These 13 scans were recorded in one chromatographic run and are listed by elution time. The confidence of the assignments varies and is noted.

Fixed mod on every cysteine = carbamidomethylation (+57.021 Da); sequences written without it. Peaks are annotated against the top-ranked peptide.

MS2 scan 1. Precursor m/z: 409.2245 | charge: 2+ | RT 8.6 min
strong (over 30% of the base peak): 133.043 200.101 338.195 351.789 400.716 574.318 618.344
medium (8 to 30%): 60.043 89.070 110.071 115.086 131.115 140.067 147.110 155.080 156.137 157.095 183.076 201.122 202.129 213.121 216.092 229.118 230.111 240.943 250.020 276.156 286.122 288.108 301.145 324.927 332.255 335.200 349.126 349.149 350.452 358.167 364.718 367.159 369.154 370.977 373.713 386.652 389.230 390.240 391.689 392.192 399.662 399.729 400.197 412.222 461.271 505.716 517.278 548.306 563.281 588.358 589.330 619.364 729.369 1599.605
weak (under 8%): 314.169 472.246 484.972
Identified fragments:
| m/z | ion |
|---|---|
| 60.04 | imm(S) |
| 147.11 | y1 |
| 183.08 | b2-NH3 |
| 200.10 | b2 |
| 230.11 | int ASA |
| 276.16 | y2 |
| 314.17 | int ALE |
| 358.17 | b4 |
| 373.71 | y7++ |
| 389.23 | y3 |
| 400.72 | precursor-NH3++ |
| 618.34 | y6 |
| 729.37 | y7-NH3 |
Assignment: AQASALEK
Est. probability: 90%
Also possible: -
Precursor mass error: +0.4 ppm

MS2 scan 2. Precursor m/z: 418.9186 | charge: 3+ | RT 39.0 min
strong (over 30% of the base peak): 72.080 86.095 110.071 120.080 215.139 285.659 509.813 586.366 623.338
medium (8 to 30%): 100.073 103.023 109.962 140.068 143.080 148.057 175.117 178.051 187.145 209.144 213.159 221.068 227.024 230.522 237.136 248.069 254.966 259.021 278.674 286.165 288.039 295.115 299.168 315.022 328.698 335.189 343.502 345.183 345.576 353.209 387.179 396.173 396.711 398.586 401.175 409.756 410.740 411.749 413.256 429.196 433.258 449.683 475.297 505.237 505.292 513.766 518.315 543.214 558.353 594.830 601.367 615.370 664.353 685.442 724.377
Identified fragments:
| m/z | ion |
|---|---|
| 72.08 | imm(V) |
| 86.10 | imm(L/I) |
| 110.07 | imm(H) |
| 175.12 | y1 |
| 209.14 | a2 |
| 237.14 | b2 |
| 285.66 | b5++ |
| 299.17 | int GGAL |
| 335.19 | b6++ |
| 411.75 | y8++ |
| 433.26 | b4 |
| 509.81 | y10++ |
| 586.37 | y6 |
| 685.44 | y7 |
Assignment: HVPVHVGGALIR
Est. probability: 90%
Also possible: -
Precursor mass error: -1.4 ppm

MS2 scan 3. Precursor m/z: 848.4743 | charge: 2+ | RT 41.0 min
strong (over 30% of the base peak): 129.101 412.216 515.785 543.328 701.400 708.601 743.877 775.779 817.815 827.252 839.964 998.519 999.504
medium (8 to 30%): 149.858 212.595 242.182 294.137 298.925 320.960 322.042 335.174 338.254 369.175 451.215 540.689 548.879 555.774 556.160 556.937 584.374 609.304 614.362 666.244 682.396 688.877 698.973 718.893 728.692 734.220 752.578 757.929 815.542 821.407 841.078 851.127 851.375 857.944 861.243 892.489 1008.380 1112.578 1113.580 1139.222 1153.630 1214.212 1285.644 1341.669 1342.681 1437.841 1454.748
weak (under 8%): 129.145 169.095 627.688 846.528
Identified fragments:
| m/z | ion |
|---|---|
| 242.18 | b2 |
| 543.33 | y5 |
| 584.37 | b6 |
| 614.36 | y6 |
| 701.40 | y7 |
| 839.96 | precursor-NH3++ |
| 998.52 | y10 |
| 1112.58 | y11 |
| 1113.58 | y11 iso1 |
| 1153.63 | b12 |
| 1341.67 | y14 |
| 1342.68 | y14 iso1 |
| 1454.75 | y15 |
Assignment: KIIGATNPAESAPGTIR
Est. probability: 90%
Also possible: -
Precursor mass error: +1.5 ppm

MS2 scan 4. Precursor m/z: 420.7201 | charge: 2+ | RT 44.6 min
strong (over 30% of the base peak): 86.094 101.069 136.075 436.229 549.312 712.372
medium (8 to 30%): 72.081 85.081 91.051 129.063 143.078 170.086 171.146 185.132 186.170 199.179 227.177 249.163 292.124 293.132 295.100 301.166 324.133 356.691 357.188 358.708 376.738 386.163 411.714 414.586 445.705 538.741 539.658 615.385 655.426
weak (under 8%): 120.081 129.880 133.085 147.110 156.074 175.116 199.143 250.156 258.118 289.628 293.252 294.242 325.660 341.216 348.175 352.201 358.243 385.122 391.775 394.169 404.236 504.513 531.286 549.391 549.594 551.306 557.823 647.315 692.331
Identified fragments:
| m/z | ion |
|---|---|
| 86.09 | imm(L/I) |
| 101.07 | a2 |
| 120.08 | imm(F) |
| 129.06 | b2 |
| 136.08 | imm(Y) |
| 175.12 | y1 |
| 292.12 | b3 |
| 348.18 | y5-NH3++ |
| 356.69 | y5++ |
| 411.71 | precursor-H2O++ |
| 436.23 | y3 |
| 549.31 | y4 |
| 712.37 | y5 |
Assignment: GAYLNFR
Est. probability: 90%
Also possible: -
Precursor mass error: -4.0 ppm

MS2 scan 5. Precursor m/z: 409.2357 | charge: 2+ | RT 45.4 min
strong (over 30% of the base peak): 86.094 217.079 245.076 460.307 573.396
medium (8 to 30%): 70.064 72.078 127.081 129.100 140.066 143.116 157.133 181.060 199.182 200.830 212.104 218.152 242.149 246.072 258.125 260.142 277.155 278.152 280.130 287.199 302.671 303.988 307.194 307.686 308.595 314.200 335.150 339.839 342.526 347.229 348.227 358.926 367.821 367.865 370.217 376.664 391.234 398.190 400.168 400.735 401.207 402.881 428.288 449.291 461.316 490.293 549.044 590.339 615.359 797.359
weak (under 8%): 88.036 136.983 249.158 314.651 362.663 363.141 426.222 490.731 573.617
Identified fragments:
| m/z | ion |
|---|---|
| 86.09 | imm(L/I) |
| 217.08 | a2 |
| 245.08 | b2 |
| 287.20 | y5++ |
| 347.23 | y3 |
| 460.31 | y4 |
| 573.40 | y5 |
Assignment: DEIISLK
Est. probability: 75%
Also possible: -

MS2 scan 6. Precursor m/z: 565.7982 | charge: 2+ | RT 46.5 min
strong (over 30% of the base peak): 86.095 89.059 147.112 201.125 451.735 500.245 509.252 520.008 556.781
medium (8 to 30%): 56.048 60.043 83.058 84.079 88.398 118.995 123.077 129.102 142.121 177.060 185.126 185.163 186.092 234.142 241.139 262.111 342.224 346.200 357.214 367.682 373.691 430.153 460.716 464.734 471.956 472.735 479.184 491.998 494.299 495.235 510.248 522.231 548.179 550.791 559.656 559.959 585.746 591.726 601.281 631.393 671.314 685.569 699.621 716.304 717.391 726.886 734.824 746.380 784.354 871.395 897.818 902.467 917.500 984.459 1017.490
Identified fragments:
| m/z | ion |
|---|---|
| 60.04 | imm(S) |
| 84.08 | imm(K-NH3) |
| 86.10 | imm(L/I) |
| 129.10 | y1-H2O |
| 147.11 | y1 |
| 201.13 | a2 |
| 234.14 | y2 |
| 373.69 | y6++ |
| 451.74 | y8++ |
| 494.30 | y4 |
| 500.25 | b5 |
| 509.25 | y9++ |
| 556.78 | precursor-H2O++ |
| 746.38 | y6 |
| 784.35 | b7 |
| 902.47 | y8 |
| 984.46 | b9 |
| 1017.49 | y9 |
Assignment: IDGVDHFLSK
Est. probability: 99%
Also possible: -
Precursor mass error: +4.5 ppm

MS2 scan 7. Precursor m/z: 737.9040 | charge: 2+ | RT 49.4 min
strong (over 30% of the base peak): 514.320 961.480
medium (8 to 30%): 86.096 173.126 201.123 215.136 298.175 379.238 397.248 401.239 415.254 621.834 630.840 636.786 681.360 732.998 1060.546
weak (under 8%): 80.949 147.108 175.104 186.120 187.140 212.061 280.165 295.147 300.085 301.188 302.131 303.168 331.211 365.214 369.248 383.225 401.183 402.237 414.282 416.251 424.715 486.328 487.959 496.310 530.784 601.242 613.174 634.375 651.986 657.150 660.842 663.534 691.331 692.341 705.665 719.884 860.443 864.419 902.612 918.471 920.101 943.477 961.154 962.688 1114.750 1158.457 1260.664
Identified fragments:
| m/z | ion |
|---|---|
| 86.10 | imm(L/I) |
| 201.12 | int TV |
| 215.14 | b2 |
| 298.18 | b3-H2O |
| 397.25 | b4-H2O |
| 401.24 | int TTVV |
| 415.25 | b4 |
| 486.33 | a5 |
| 496.31 | b5-H2O |
| 514.32 | b5 |
| 530.78 | y10++ |
| 601.24 | int PATDES |
| 621.83 | y12-H2O++ |
| 630.84 | y12++ |
| 681.36 | y13++ |
| 692.34 | y6 |
| 864.42 | y8 |
| 943.48 | y9-H2O |
| 961.48 | y9 |
| 1060.55 | y10 |
| 1260.66 | y12 |
Assignment: ITTVVPATDESITK
Est. probability: 90%
Also possible: -
Precursor mass error: +0.5 ppm

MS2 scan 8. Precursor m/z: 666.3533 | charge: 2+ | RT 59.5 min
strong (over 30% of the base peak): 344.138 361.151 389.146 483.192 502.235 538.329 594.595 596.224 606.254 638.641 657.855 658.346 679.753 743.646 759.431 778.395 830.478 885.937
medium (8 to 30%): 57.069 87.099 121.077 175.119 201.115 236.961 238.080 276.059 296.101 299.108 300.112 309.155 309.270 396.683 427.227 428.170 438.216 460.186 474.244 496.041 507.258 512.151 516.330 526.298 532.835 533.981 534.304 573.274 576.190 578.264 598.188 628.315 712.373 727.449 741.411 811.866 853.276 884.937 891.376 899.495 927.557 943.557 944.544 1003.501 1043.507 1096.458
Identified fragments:
| m/z | ion |
|---|---|
| 276.06 | b2 |
| 361.15 | a3 |
| 389.15 | b3 |
| 502.24 | b4 |
| 573.27 | b5 |
| 741.41 | y8-H2O |
| 759.43 | y8 |
| 830.48 | y9 |
| 943.56 | y10 |
| 1043.51 | b10 |
Assignment: CDIIASGIVNAAK
Est. probability: 90%
Also possible: -
Precursor mass error: +0.4 ppm

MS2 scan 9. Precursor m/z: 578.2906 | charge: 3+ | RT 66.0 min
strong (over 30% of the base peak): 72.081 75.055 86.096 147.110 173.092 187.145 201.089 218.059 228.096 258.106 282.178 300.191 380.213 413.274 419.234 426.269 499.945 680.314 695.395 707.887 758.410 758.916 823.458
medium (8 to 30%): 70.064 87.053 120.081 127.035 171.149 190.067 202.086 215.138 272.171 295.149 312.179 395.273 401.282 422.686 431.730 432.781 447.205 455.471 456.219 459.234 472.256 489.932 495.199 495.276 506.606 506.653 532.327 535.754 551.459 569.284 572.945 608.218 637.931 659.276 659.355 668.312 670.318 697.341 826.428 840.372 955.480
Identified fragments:
| m/z | ion |
|---|---|
| 70.06 | imm(P) |
| 72.08 | imm(V) |
| 86.10 | imm(L/I) |
| 190.07 | a2 |
| 218.06 | b2 |
| 295.15 | y2-NH3 |
| 312.18 | y2 |
| 426.27 | int QLAL |
| 495.28 | y8++ |
| 659.36 | y11++ |
| 707.89 | y12++ |
| 758.41 | y13++ |
| 758.92 | y13++ iso1 |
Assignment: GCTPSQLALAWVHHR
Est. probability: 90%
Also possible: -
Precursor mass error: -7.4 ppm

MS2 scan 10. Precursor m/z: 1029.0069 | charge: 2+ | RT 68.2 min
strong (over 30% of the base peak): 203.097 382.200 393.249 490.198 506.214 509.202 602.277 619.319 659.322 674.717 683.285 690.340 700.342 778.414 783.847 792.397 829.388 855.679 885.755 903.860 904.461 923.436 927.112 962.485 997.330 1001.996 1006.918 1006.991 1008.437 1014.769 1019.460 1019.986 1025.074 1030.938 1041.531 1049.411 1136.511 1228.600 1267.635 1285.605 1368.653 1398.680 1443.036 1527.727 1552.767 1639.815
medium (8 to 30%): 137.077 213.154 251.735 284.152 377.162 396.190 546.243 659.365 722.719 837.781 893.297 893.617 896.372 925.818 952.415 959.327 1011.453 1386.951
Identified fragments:
| m/z | ion |
|---|---|
| 506.21 | y4 |
| 602.28 | y5-NH3 |
| 659.32 | b6 |
| 690.34 | y6 |
| 904.46 | y8 |
| 962.49 | b17++ |
| 1019.99 | precursor-H2O++ |
| 1041.53 | y9 |
| 1285.61 | y11 |
| 1398.68 | y12 |
| 1527.73 | y13 |
Assignment: VLSTEEIDEHLTAISERD
Est. probability: 90%
Also possible: -
Precursor mass error: +1.6 ppm

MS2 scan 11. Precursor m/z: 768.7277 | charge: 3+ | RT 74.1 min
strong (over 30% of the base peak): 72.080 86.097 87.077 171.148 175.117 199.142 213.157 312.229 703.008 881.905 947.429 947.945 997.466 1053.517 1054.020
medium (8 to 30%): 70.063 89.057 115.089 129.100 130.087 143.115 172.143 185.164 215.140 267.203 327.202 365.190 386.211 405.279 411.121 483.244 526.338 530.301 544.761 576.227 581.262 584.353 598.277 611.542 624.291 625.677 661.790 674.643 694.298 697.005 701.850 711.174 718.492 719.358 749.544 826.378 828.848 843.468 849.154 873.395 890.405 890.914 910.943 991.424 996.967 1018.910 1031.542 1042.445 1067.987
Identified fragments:
| m/z | ion |
|---|---|
| 72.08 | imm(V) |
| 86.10 | imm(L/I) |
| 171.15 | a2 |
| 175.12 | y1 |
| 199.14 | b2 |
| 312.23 | b3 |
| 327.20 | int LVN |
| 365.19 | int HNL |
| 826.38 | y14++ |
| 881.91 | y15-NH3++ |
| 890.41 | y15++ |
| 890.91 | y15++ iso1 |
| 947.43 | y16++ |
| 996.97 | y17++ |
| 997.47 | y17++ iso1 |
| 1053.52 | y18++ |
| 1054.02 | y18++ iso1 |
Assignment: VVLVNQDSFYHNLTGEELAR
Est. probability: 90%
Also possible: -
Precursor mass error: +2.9 ppm

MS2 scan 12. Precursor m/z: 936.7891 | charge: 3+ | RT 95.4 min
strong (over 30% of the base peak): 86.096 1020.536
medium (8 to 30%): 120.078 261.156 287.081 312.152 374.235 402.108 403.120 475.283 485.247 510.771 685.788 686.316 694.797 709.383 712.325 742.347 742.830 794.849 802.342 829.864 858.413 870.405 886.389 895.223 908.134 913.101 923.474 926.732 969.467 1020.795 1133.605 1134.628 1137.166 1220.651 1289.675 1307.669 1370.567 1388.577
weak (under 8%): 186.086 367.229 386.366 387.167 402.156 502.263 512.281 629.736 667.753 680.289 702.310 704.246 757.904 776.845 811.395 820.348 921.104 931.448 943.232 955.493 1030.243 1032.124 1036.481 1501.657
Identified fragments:
| m/z | ion |
|---|---|
| 86.10 | imm(L/I) |
| 120.08 | imm(F) |
| 261.16 | y3 |
| 312.15 | int PDV |
| 374.24 | y4 |
| 475.28 | y5 |
| 502.26 | y10-NH3++ |
| 510.77 | y10++ |
| 709.38 | y7 |
| 712.33 | b7 |
| 870.41 | b9 |
| 923.47 | y9 |
| 969.47 | b10 |
| 1020.54 | y10 |
| 1133.61 | y11 |
| 1220.65 | y12 |
| 1289.68 | y13-H2O |
| 1307.67 | y13 |
| 1370.57 | b14-H2O |
| 1388.58 | b14 |
| 1501.66 | b15 |
Assignment: LPSPMGESAVDCGSLSSLPDVSFTIGGK
Est. probability: 90%
Also possible: -
Precursor mass error: +3.5 ppm

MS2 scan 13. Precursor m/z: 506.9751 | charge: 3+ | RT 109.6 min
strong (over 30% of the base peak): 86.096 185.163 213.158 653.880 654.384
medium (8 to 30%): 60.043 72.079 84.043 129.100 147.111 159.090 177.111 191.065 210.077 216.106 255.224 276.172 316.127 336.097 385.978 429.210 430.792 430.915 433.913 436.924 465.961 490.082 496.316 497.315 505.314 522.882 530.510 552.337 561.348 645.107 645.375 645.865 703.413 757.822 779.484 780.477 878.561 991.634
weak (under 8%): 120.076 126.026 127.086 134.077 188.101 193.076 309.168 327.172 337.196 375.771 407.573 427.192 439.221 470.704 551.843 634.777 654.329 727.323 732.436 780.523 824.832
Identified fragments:
| m/z | ion |
|---|---|
| 72.08 | imm(V) |
| 84.04 | imm(E-H2O) |
| 86.10 | imm(L/I) |
| 147.11 | y1 |
| 159.09 | imm(W) |
| 185.16 | a2 |
| 213.16 | b2 |
| 276.17 | y2-H2O |
| 316.13 | int WE |
| 429.21 | int WEL |
| 496.32 | y8++ |
| 551.84 | y9-H2O++ |
| 552.34 | y9-NH3++ |
| 645.38 | y10-NH3++ |
| 653.88 | y10++ |
| 654.38 | y10++ iso1 |
| 703.41 | y11++ |
| 779.48 | y6 |
| 878.56 | y7 |
| 991.63 | y8 |
Assignment: LVWELVFKPLFK
Est. probability: 99%
Also possible: -
Precursor mass error: +1.6 ppm

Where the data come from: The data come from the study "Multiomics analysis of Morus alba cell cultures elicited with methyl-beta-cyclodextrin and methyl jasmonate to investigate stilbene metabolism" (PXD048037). The sample under study is from Morus alba. Lyophilized cells washed, phenol protein extraction, methanol/ammonium acetate precipitation, trypsin digestion, C18 cleanup; Agilent 1290 UHPLC with AdvanceBio Peptide mapping column, 3-40% ACN gradient, 6550 iFunnel Q-TOF, Auto MS/MS top 20, label-free. Sample details: material: suspension culture cells; extract: total protein, phenol extraction, tryptic digest. Proteins were subjected to digestion with trypsin. The measurements used 6550 iFunnel Q-TOF LC/MS as the mass spectrometer and CID for fragmentation.